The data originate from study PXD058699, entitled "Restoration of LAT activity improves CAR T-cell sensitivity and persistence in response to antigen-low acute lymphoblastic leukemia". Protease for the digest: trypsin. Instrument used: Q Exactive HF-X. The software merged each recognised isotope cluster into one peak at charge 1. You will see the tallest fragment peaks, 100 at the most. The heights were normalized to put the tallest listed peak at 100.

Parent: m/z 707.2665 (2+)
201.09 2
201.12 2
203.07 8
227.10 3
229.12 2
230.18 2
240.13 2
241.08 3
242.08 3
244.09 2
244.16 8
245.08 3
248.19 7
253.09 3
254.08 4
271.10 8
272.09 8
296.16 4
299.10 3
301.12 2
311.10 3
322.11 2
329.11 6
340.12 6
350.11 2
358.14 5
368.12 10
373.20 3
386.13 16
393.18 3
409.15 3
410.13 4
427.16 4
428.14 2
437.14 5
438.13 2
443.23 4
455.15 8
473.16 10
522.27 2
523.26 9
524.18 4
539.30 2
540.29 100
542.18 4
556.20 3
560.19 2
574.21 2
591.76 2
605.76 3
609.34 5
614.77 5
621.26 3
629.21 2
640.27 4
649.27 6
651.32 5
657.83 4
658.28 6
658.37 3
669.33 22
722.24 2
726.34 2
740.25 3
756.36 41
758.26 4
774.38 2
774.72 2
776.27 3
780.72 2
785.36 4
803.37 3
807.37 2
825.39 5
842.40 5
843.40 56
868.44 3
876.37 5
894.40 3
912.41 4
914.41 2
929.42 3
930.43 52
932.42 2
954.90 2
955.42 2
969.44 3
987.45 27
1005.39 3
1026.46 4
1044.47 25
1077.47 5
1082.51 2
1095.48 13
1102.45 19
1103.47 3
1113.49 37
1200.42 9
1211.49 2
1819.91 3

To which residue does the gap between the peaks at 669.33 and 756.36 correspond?
The gap comes to 87.03. The residue that fits is serine (S), residue mass 87.03.

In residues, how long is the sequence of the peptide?
13 residues long.

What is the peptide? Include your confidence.
SDS[Phospho]GGSSSEPFDR[Label:13C(6)], probability 0.99

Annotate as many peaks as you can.
203.07 b2, 227.10 internal EP, 272.09 b3-H3PO4, 296.16 y2, 329.11 b4-H3PO4, 386.13 b5-H3PO4, 443.23 y3, 473.16 b6-H3PO4, 522.27 y4-H2O, 523.26 y4-NH3, 540.29 y4, 560.19 b7-H3PO4, 614.77 y12-H3PO4²⁺, 651.32 y5-H2O, 658.28 parent-H3PO4²⁺, 669.33 y5, 756.36 y6, 776.27 b9-H3PO4, 825.39 y7-H2O, 843.40 y7, 912.41 y8-H2O, 930.43 y8, 969.44 y9-H2O, 987.45 y9, 1026.46 y10-H2O, 1044.47 y10, 1113.49 y11-H3PO4

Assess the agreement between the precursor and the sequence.
The error is -0.3 ppm relative to the theoretical m/z of 707.2667.

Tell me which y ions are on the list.
y2, y3, y4, y5, y6, y7, y8, y9 and y10.

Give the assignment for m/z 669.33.
The ion y5 accounts for m/z 669.33: the last 5 residues (EPFDR), charge 1+.